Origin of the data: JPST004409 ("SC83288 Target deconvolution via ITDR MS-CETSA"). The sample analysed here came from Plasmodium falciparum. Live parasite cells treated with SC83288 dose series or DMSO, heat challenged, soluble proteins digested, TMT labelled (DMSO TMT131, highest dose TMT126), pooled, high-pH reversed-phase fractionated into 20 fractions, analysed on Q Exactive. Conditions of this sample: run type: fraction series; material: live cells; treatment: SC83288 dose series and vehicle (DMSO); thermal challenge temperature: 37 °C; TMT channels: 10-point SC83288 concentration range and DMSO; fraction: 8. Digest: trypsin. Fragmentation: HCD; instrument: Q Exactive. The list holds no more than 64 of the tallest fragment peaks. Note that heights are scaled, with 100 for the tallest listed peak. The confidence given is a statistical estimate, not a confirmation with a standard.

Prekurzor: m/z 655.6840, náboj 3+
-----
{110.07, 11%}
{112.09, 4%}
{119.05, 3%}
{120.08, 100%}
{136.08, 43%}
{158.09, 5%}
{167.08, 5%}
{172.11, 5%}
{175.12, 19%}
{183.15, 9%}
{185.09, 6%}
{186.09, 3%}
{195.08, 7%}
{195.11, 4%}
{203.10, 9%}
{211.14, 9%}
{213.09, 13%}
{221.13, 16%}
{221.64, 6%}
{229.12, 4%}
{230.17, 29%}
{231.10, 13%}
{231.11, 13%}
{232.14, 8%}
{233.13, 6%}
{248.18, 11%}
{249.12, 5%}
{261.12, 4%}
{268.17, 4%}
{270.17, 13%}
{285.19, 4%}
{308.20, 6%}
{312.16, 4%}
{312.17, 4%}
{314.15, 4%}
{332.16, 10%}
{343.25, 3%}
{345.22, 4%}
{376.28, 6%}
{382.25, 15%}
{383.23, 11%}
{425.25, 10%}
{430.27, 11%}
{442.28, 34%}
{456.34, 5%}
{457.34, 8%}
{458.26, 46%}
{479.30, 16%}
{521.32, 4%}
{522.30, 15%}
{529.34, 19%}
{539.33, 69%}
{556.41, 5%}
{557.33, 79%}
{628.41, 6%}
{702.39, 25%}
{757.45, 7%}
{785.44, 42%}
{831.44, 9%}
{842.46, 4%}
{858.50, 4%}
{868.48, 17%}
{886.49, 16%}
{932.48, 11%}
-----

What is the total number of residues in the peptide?
The peptide has 15 residues.

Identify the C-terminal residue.
That is arginine (R).

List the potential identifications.
(tmt)-PMVVETFTEYPPLGR (99%)

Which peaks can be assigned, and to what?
[(175.12, "y1"), (232.14, "y2"), (345.22, "y3"), (442.28, "y4"), (221.64, "y4++"), (539.33, "y5"), (270.17, "y5++"), (702.39, "y6"), (831.44, "y7"), (932.48, "y8"), (458.26, "b2"), (557.33, "b3"), (785.44, "b5"), (886.49, "b6"), (158.09, "y1-NH3"), (425.25, "y4-NH3"), (522.30, "y5-NH3"), (868.48, "b6-H2O"), (430.27, "a2"), (529.34, "a3"), (757.45, "a5"), (858.50, "a6"), (183.15, "PL-CO internal"), (195.11, "PP internal"), (203.10, "ET-CO internal"), (211.14, "PL internal"), (213.09, "ET-H2O internal"), (221.13, "TF-CO internal"), (229.12, "VE internal"), (231.10, "ET internal"), (231.11, "TF-H2O internal"), (233.13, "YP-CO internal"), (249.12, "TF internal"), (261.12, "YP internal"), (268.17, "PLG internal"), (308.20, "PPL internal"), (112.09, "imm(R-NH3)"), (120.08, "imm(F)"), (136.08, "imm(Y)"), (230.17, "cleaved tag")]

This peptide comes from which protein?
Elongation factor 1-alpha (A0A2P1JI60), residues 395 to 409.